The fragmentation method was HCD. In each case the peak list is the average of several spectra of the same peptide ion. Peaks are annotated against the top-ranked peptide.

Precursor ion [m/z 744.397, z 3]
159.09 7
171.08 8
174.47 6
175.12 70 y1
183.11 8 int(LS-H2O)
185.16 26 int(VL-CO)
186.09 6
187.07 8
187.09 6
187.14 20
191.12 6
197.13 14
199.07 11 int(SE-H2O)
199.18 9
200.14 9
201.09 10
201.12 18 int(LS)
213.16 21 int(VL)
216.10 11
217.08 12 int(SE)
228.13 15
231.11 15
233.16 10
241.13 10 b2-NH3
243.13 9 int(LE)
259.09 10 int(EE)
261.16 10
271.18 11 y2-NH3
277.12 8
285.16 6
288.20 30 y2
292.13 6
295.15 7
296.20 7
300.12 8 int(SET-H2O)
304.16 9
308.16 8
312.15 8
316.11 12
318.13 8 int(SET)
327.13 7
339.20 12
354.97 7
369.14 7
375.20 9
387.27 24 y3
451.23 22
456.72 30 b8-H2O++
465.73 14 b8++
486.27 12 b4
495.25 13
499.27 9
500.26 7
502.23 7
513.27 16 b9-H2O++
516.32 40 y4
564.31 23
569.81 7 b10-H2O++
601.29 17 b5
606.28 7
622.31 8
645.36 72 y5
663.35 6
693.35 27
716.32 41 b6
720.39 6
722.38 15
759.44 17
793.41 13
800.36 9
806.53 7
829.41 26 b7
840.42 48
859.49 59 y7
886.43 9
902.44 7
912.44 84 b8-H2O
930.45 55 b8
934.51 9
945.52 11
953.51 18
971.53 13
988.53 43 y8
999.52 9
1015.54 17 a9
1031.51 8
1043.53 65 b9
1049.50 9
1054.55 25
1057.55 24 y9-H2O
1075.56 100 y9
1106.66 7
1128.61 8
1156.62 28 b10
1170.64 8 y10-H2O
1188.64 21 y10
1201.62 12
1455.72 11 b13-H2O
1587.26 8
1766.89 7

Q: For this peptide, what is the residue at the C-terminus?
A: Arginine [R].

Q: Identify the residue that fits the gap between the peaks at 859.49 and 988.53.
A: The match is glutamate (E): gap 129.04, residue mass 129.04.

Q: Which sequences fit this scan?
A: TRIDDDLTLLSETLEEVLR
Confidence: 99%

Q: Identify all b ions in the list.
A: b4, b5, b6, b7, b8, b9 and b10.

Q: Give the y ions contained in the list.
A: y1, y2, y3, y4, y5, y7, y8, y9 and y10.

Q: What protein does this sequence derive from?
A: Protein ElaB (elaB, P0AEH5), residues 8 to 26.

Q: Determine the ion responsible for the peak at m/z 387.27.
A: That's y3 at m/z 387.27, in other words the last 3 residues (VLR), charge 1+.